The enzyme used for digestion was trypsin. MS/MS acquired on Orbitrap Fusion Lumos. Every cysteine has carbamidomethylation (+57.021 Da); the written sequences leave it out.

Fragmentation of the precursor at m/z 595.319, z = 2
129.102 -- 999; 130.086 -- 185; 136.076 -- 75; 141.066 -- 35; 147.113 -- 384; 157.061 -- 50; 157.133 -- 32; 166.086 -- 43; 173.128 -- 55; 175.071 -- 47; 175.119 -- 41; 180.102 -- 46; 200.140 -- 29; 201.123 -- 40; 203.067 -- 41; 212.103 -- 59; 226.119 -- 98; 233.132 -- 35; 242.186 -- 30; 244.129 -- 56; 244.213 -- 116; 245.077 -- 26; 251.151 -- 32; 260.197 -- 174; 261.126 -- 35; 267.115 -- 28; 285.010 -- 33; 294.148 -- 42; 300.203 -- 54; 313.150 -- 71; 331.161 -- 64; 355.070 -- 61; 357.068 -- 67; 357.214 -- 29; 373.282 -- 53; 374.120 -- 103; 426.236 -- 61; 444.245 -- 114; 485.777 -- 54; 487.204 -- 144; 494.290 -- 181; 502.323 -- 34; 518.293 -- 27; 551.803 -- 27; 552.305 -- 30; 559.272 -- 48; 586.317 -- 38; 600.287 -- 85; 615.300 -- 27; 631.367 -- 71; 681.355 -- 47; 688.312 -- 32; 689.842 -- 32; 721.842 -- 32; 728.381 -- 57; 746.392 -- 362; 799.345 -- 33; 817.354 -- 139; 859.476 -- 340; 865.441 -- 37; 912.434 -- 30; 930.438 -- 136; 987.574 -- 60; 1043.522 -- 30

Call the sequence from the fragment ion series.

The uncharged mass of the precursor at m/z 595.319 (2+) is 1188.623 Da.

Reading from the C-terminal end, the y series starts at water plus a proton (19.018):
y1 147.113: +128.095 = K
y2 260.197: +113.084 = L/I
y3 373.282: +113.085 = L/I
y4 502.323: +129.041 = E
y5 631.367: +129.044 = E
y6 746.392: +115.025 = D
y7 859.476: +113.084 = L/I
y8 987.574: +128.098 = K
From the end of the y ladder to the whole peptide (MH+): 202.06 = a mass that would fit D + S

Reading from the N-terminal end, the b series starts at a proton (1.007):
b2 203.067: +202.060 = a mass that would fit A + M, or D + S
b3 331.161: +128.094 = K
b4 444.245: +113.084 = L/I
b5 559.272: +115.027 = D
b6 688.312: +129.040 = E
b7 817.354: +129.042 = E
b8 930.438: +113.084 = L/I
b9 1043.522: +113.084 = L/I
The gap from the last b ion to the whole peptide (MH+, less water) is 128.10, which corresponds to K

Combined: [202.060 Da]KLDEELLK. These steps give only the mass of each gap. Read L as L or I.

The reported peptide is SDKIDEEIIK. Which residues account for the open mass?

- SD: calculated 202.059, observed 202.060
The whole peptide comes to 1188.624 Da, against 1188.623 measured.

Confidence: 99%
What each peak is: [(129.102, "y1-H2O"), (130.086, "y1-NH3"), (147.113, "y1"), (175.071, "a2"), (203.067, "b2"), (242.186, "y2-H2O"), (244.129, "DK internal"), (245.077, "DE internal"), (260.197, "y2"), (313.150, "b3-H2O"), (331.161, "b3"), (357.214, "DKI internal"), (373.282, "y3"), (374.120, "DEE internal"), (426.236, "b4-H2O"), (444.245, "b4"), (485.777, "y8-NH3^2"), (487.204, "IDEE internal"), (494.290, "y8^2"), (502.323, "y4"), (551.803, "y9^2"), (552.305, "y9^2 isotope"), (559.272, "b5"), (586.317, "p-H2O^2"), (631.367, "y5"), (688.312, "b6"), (728.381, "y6-H2O"), (746.392, "y6"), (799.345, "b7-H2O"), (817.354, "b7"), (859.476, "y7"), (912.434, "b8-H2O"), (930.438, "b8"), (987.574, "y8"), (1043.522, "b9")]